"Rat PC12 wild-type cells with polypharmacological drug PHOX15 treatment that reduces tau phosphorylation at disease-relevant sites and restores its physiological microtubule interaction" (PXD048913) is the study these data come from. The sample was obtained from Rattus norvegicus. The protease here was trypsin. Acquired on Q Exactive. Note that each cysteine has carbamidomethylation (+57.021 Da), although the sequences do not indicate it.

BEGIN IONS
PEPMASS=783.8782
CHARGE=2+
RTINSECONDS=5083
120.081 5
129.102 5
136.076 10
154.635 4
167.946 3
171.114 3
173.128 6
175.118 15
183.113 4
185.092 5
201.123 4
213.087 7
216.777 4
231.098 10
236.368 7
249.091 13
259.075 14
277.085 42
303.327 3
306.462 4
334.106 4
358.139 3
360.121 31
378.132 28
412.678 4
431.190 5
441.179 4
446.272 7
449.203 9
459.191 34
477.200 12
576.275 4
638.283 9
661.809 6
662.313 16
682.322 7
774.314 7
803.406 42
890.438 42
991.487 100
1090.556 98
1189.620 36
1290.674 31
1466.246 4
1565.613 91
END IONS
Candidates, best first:
1. M[Oxidation]ETVVTSPMEGTIR, near certain
Mods: oxidation on M1 | Elemental formula: C64H111N17O24S2 | Error: -0.7 ppm | Intensity explained: 73% | Bond coverage: 8 of 13 | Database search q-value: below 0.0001 | Protein match: Pyruvate carboxylase, mitochondrial (Pc, P52873) | Location: 1145-1158 | Precursor neutral mass: 1565.742 Da
What each peak is:
* 173.128 = internal-TV-CO
* 175.118 = y1
* 183.113 = internal-TV-H2O
* 185.092 = internal-SP
* 201.123 = internal-TV
* 213.087 = b2-CH4SO
* 231.098 = internal-ET
* 249.091 = a2
* 259.075 = b2-H2O
* 277.085 = b2
* 360.121 = b3-H2O
* 378.132 = b3
* 446.272 = y4
* 449.203 = a4
* 459.191 = b4-H2O
* 477.200 = b4
* 803.406 = y7
* 890.438 = y8
* 991.487 = y9
* 1090.556 = y10
* 1189.620 = y11
* 1290.674 = y12